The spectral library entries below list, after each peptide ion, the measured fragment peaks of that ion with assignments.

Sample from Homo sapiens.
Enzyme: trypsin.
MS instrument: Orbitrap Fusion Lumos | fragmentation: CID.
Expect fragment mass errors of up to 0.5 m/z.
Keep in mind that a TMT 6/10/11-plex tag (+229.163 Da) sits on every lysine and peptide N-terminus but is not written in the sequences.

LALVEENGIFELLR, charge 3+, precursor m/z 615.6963
248.2 = 47
288.2 = 113 "y2"
378.3 = 63
395.9 = 52 "y6²⁺"
401.3 = 81 "y3"
439.8 = 70
442.6 = 70
473.1 = 48
499.5 = 76
502.5 = 50
516.1 = 49
523.6 = 53
527.4 = 93 "b3"
528.5 = 657 "b8²⁺"
529.6 = 58
530.3 = 215 "y4"
531.2 = 70 "y4+i"
545.3 = 60
546.1 = 75
557.4 = 125
559.3 = 214
562.4 = 261
565.6 = 57
566.3 = 93
570.9 = 162
571.6 = 54
576.2 = 334
580.1 = 89
583.7 = 46
585.0 = 970 "b9²⁺"
585.9 = 140
588.2 = 59
594.0 = 67
598.2 = 155
599.4 = 55
601.7 = 134
602.4 = 46
603.8 = 158
607.0 = 260
609.7 = 357 "parent-H2O³⁺"
626.4 = 195 "b4"
627.4 = 51 "b4+i"
649.9 = 69
658.4 = 179 "b10²⁺"
659.3 = 98
677.4 = 999 "y5"
678.4 = 368 "y5+i"
723.0 = 253 "b11²⁺"
733.3 = 55
755.5 = 188 "b5"
756.4 = 79 "b5+i"
771.2 = 87
779.6 = 534 "b12²⁺"
790.4 = 124 "y6"
827.6 = 91
836.2 = 480 "b13²⁺"
837.0 = 57
847.4 = 141 "y7"
848.4 = 58 "y7+i"
884.7 = 65 "b6"
961.6 = 69 "y8"
1041.7 = 105
1055.6 = 211 "b8"
1056.5 = 82 "b8+i"
Posterior probability: 99%